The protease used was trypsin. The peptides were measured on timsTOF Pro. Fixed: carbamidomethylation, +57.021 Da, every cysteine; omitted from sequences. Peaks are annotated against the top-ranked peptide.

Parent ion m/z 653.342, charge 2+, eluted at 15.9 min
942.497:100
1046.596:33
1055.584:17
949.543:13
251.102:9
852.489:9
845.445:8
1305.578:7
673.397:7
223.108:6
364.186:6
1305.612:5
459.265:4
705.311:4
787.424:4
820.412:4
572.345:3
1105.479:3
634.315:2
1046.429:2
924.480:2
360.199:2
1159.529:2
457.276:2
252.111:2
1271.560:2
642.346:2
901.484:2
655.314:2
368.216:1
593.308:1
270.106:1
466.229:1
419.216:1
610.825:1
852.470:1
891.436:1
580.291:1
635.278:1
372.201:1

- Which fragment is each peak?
  223.108 (a2), 251.102 (b2), 270.106 (int PGD), 360.199 (y3), 364.186 (b3), 459.265 (y4), 572.345 (y5), 673.397 (y6), 845.445 (y8), 924.480 (y9-H2O), 942.497 (y9), 1055.584 (y10)

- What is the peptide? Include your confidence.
  SYLPGDTIVNAR
Estimated confidence: confident

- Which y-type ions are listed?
  y3, y4, y5, y6, y8, y9 and y10.

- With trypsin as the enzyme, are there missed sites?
  No.

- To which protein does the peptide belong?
  Signal peptidase I (Amuc_1465, B2UL14), residues 243 to 254.